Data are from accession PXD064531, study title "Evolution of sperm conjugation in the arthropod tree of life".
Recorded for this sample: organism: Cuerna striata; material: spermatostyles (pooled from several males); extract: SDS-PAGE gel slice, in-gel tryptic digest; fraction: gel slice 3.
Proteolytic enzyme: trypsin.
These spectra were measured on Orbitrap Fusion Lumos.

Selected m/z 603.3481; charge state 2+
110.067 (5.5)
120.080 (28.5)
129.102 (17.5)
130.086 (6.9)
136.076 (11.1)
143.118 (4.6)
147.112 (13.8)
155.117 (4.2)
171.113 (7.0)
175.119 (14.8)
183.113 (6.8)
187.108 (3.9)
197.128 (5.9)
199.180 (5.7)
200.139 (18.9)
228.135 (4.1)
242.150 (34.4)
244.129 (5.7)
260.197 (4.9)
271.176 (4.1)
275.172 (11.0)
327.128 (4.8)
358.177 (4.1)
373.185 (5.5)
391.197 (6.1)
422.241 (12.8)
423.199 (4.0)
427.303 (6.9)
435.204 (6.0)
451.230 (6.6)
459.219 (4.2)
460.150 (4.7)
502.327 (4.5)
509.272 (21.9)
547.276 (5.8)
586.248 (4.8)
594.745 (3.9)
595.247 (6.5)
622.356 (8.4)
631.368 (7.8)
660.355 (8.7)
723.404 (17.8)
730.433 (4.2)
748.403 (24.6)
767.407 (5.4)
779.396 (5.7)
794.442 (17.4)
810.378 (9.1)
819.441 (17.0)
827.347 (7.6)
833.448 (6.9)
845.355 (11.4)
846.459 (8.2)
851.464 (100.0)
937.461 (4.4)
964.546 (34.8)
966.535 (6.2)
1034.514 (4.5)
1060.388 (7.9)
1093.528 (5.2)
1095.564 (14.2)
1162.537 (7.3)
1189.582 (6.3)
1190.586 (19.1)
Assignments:
120.080 → imm F
129.102 → y1-H2O+
130.086 → y1-NH3+
143.118 → internal GI-CO
147.112 → y1+
171.113 → internal GI
200.139 → y2-H2O+
242.150 → b3+
275.172 → y3+
422.241 → y4+
509.272 → y5+
622.356 → y6+
723.404 → y7+
794.442 → y8+
833.448 → y9-H2O+
851.464 → y9+
964.546 → y10+
Ranked matches: {"AGIIGATLSFGAK": "near certain, 99%"}
Modified residues: none
Theoretical neutral mass: 1204.6816 Da
Mass error: +0.1 ppm
Matched intensity: 52%
Bonds covered: 9 of 12
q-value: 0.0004
Protein: 15-hydroxyprostaglandin dehydrogenase (g.22184, A0A1B6EI92)
Observed mass: 1204.682 Da
Further peaks fit a co-eluting peptide: NLDKFPSC[Carbamidomethyl]DVEELLK, 3+, precursor 602.97. Ions: b2+ 228.135, y2+ 260.197, y4+ 502.327, y5+ 631.368, y6+ 730.433, y10+ 1189.582